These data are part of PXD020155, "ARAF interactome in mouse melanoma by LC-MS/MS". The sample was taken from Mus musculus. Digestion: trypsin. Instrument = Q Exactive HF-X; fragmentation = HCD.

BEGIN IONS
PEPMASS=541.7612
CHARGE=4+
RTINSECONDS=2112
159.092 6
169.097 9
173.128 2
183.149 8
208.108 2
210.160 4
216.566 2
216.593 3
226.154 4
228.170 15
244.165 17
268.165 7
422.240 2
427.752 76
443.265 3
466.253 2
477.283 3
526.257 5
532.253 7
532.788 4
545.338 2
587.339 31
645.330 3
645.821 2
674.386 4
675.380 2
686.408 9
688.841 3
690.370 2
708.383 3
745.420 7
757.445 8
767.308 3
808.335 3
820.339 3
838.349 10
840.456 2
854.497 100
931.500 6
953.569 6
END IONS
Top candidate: GSERPSSSSGSDVWAEERIK
Assignment confidence: 90%
Elemental formula: C89H142N28O35
Monoisotopic mass: 2163.0192 Da
Precursor mass error: -1.6 ppm
Cleavages seen: 6 of 19
Source protein: Tudor domain-containing protein 3 (Tdrd3, Q91W18)
Protein positions: 450-469
Observed mass: 2163.016 Da
Order taken from the database: G1-S8, G10-V13, E17-K20
Matched peaks: 159.092 immonium W | 466.253 y7++ | 545.338 y4 | 645.330 y11++ | 674.386 y5 | 688.841 y12++ | 745.420 y6 | 931.500 y7
Looks chimeric with: KVPAVPETLK, charge 2, m/z 541.33; its peaks: 228.170 b2 | 587.339 y5 | 686.408 y6 | 757.445 y7 | 854.497 y8 | 953.569 y9